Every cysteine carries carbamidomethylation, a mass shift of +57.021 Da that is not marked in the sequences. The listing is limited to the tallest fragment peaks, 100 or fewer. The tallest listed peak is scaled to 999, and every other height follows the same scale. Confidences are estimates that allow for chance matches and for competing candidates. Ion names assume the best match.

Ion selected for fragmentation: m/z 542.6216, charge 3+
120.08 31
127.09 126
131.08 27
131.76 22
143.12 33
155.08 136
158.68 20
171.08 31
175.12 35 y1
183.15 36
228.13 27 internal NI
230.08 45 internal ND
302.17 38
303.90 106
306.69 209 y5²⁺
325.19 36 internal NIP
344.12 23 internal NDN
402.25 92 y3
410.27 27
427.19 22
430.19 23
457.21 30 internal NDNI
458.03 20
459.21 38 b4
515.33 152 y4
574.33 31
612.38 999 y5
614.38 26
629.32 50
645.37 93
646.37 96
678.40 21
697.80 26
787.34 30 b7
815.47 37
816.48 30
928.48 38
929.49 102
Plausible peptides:
* IDETVNDNIPLNLR [0.90]
Mods: none
Theoretical neutral mass: 1624.8420 Da
Precursor mass error: +0.6 ppm
Cleavages seen: 6 of 13
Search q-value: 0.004
Source protein: Fibrinogen beta chain (Fgb, Q8K0E8)
Residues: 173-186
Precursor neutral mass: 1624.843 Da
Specificity: one end was not made by the enzyme
Order not fixed by the main ion series: I1-T4, V5-D7, N8-I9, N12-L13

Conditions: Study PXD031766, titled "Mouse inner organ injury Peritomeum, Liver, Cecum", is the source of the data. Organism: Mus musculus. Sample details: strain: C57BL/6J; genotype: wild type; material: peritoneum; site: distant wound; treatment: surface matrix labeling with NHS-biotin and distant injury; time: 24 hours post injury; extract: streptavidin pulldown of biotin-labeled matrix. The proteins were cleaved with trypsin. Fragment spectra were generated by HCD and measured on Q Exactive HF.